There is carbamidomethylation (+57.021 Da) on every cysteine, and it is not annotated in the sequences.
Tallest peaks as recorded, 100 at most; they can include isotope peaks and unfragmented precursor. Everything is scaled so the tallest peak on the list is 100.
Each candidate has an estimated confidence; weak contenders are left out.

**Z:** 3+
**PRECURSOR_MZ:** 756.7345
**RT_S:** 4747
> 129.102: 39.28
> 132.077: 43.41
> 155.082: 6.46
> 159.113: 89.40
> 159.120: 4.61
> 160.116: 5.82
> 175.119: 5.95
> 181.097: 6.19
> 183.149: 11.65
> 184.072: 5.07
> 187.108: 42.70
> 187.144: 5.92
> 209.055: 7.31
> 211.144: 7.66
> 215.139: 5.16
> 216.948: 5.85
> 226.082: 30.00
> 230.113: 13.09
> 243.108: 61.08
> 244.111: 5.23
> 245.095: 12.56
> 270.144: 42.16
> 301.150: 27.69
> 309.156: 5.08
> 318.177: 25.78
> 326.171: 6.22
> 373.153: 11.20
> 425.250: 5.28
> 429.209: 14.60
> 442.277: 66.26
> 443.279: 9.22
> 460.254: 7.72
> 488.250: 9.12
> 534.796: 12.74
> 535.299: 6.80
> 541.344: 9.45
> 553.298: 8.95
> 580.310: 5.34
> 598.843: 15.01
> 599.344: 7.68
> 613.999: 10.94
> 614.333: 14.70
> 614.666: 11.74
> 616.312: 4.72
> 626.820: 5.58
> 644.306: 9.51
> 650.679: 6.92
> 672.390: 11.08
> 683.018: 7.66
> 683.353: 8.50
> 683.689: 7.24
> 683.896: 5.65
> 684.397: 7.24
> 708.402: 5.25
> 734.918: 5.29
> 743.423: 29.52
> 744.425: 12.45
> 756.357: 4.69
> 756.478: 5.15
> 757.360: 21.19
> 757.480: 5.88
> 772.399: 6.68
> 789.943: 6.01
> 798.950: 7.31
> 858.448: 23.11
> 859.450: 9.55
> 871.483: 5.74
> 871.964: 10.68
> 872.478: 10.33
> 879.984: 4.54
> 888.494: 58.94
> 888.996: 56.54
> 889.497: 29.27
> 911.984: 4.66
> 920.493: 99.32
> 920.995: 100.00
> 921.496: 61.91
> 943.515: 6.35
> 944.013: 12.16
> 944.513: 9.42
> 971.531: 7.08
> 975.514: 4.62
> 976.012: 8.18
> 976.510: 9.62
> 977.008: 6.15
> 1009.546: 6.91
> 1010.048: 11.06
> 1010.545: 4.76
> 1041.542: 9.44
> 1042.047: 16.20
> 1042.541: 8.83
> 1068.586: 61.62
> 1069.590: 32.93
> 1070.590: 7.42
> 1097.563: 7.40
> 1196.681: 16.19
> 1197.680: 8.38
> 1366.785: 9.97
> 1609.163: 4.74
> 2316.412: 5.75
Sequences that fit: {"SVNQPM[Oxidation]QTGIKPIDAMVPIGR": 0.99}
Modifications: oxidation on M6 | Monoisotopic mass: 2267.1766 Da | Matched intensity: 72% | Cleavages seen: 14 of 20 | Protein: ATP synthase subunit alpha (A0A0F7SX45) | Protein positions: 175-195 | Organism: Phaffia rhodozyma
Assigned peaks:
159.113,a2
160.116,a2 iso1
175.119,y1
183.149,internal PI-CO
187.108,b2
211.144,internal PI
230.113,internal QT
243.108,internal NQ
244.111,internal NQ iso1
245.095,internal PM[Oxidation]
301.150,b3
326.171,internal PID
373.153,internal QPM[Oxidation]
425.250,y4-NH3
429.209,b4
442.277,y4
443.279,y4 iso1
534.796,y10^2+
535.299,y10^2+ iso1
541.344,y5
598.843,y11^2+
599.344,y11^2+ iso1
644.306,internal PM[Oxidation]QTGI
672.390,y6
683.896,y13^2+
684.397,y13^2+ iso1
743.423,y7
744.425,y7 iso1
789.943,y15-NH3^2+
858.448,y8
859.450,y8 iso1
871.964,y16^2+
888.494,y17-CH4SO^2+
888.996,y17-CH4SO^2+ iso1
889.497,y17-CH4SO^2+ iso2
911.984,y17-NH3^2+
920.493,y17^2+
920.995,y17^2+ iso1
921.496,y17^2+ iso2
971.531,y9
975.514,y18-H2O^2+
976.012,y18-NH3^2+
976.510,y18-NH3^2+ iso1
977.008,y18-NH3^2+ iso2
1009.546,y19-CH4SO^2+
1010.048,y19-CH4SO^2+ iso1
1010.545,y19-CH4SO^2+ iso2
1041.542,y19^2+
1042.047,y19^2+ iso1
1042.541,y19^2+ iso2
1068.586,y10
1069.590,y10 iso1
1070.590,y10 iso2
1196.681,y11
1197.680,y11 iso1
1366.785,y13

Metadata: The specimen is from Phaffia rhodozyma. Sample details: strain: CBS 6938; genotype: wild type; material: cells; time: 12 h culture; extract: K-ε-GG ubiquitin remnant peptide enrichment. The protein sample was treated with trypsin for digestion. The mass spectrometer used was Q Exactive HF-X, with HCD as the fragmentation method.